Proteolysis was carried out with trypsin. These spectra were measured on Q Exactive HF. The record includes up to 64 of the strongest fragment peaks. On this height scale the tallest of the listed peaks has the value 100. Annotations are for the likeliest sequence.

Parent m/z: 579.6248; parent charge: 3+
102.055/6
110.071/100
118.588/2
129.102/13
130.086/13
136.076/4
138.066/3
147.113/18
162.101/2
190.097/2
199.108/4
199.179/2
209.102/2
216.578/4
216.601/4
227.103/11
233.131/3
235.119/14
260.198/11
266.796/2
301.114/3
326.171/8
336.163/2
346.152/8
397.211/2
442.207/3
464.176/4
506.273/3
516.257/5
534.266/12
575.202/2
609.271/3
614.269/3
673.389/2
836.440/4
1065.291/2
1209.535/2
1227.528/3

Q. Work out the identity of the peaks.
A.
102.06 imm(E)
110.07 imm(H)
129.10 y1-H2O
130.09 y1-NH3
136.08 imm(Y)
147.11 y1
199.11 int. PE-CO
209.10 int. AH
227.10 int. PE
235.12 b2
260.20 y2
301.11 int. GNE
326.17 int. PEV
336.16 b6^2
346.15 b3-H2O
397.21 int. PEVA
442.21 b8-H2O^2
464.18 int. EYGN
506.27 a5
516.26 b5-H2O
534.27 b5
609.27 b11-H2O^2
673.39 y6
836.44 y7

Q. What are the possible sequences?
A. HPEVAHTEYGNEILK, very high

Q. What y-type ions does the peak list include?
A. y1, y2, y6 and y7.

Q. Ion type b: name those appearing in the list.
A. b2, b5 and b6.

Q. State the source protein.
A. GMP synthase [glutamine-hydrolyzing] subunit A (guaAA, Q58970), residues 163 to 177.